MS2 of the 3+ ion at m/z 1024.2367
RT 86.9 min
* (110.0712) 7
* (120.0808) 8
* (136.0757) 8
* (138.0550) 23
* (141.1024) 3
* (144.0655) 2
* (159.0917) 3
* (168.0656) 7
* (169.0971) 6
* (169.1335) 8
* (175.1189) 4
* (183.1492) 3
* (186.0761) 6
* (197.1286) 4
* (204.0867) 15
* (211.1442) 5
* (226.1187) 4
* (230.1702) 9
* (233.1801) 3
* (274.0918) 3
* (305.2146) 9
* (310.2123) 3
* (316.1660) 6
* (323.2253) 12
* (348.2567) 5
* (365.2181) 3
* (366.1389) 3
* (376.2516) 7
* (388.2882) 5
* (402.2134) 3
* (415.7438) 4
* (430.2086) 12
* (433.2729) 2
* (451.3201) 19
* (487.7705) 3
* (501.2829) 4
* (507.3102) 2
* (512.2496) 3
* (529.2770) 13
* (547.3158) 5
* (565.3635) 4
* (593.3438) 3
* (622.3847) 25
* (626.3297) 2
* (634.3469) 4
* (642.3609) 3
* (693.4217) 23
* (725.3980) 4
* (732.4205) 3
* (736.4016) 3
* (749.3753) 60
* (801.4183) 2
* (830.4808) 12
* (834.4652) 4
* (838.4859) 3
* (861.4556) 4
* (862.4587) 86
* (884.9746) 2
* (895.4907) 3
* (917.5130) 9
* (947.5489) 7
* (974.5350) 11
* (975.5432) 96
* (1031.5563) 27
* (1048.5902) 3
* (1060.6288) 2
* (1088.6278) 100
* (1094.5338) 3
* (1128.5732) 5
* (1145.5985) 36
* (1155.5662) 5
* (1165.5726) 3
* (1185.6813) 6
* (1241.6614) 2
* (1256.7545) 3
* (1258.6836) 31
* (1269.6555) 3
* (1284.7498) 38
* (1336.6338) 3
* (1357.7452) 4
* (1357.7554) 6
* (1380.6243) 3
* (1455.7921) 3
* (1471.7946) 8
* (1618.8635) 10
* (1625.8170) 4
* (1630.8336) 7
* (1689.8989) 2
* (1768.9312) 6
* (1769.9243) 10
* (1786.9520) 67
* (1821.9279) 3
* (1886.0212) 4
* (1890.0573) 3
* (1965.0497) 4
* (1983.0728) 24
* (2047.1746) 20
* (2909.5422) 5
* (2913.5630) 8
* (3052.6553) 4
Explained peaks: 451.3201 y1 +K[TMTpro] | 565.3635 y2 +N | 622.3847 y3 +G | 693.4217 y4 +A | 830.4808 y5 +H | 415.7438 y5^2+ | 917.5130 y6 +S | 974.5350 y7 +G | 487.7705 y7^2+ | 1031.5563 y8 +G | 1145.5985 y9 +N | 1258.6836 y10 +I | 1357.7554 y11 +V | 1471.7946 y12 +N | 736.4016 y12^2+ | 1618.8635 y13 +F | 1689.8989 y14 +A | 1786.9520 y15 +P | 1886.0212 y16 +V | 1983.0728 y17 +P | 1048.5902 y18^2+ +L | 376.2516 b1 +[TMTpro]-A | 433.2729 b2 +G | 547.3158 b3 +N | 634.3469 b4 +S | 749.3753 b5 +D | 862.4587 b6 +L | 975.5432 b7 +I | 1088.6278 b8 +L | 1185.6813 b9 +P | 1284.7498 b10 +V | 1128.5732 y9-NH3 | 1241.6614 y10-NH3 | 801.4183 y13-NH3^2+ | 1768.9312 y15-H2O | 1769.9243 y15-NH3 | 884.9746 y15-H2O^2+ | 1965.0497 y17-H2O | 348.2567 a1 | 834.4652 a6 | 947.5489 a7 | 1060.6288 a8 | 1256.7545 a10 | 141.1024 int(PA-CO) | 169.0971 int(PA) | 169.1335 int(PV-CO) | 183.1492 int(LP-CO) | 197.1286 int(PV) | 211.1442 int(LP) | 310.2123 int(LPV) | 316.1660 int(PAF) | 365.2181 int(PVPA) | 430.2086 int(PAFN) | 529.2770 int(PAFNV) | 626.3297 int(PVPAFN) | 642.3609 int(PAFNVI) | 110.0712 immonium H | 120.0808 immonium F | 305.2146 whole tag
Call: [TMTpro]-AGNSDLILPVPAFNVINGGSHAGNK[TMTpro]
Assignment confidence: 99%
Calculated mass: 3069.6857 Da; Precursor error: +0.8 ppm; Matched intensity: 80%; Bonds covered: 24 of 24; Source protein: Gamma-enolase (Eno2, P07323); Location: 138-162; Species: Rattus norvegicus

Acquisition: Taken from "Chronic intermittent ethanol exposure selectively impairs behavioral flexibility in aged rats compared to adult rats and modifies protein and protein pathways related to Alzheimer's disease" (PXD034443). The sample under study is from Rattus norvegicus. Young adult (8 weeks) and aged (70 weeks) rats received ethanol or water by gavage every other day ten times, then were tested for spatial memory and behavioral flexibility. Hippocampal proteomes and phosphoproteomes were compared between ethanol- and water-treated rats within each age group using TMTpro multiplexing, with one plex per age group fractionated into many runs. Conditions of this sample: material: hippocampus; time: young adult (8 weeks old at start); tmt mix: ethanol gavage and water gavage rats; fraction: 14. Protease: trypsin. Instrument used: Q Exactive HF.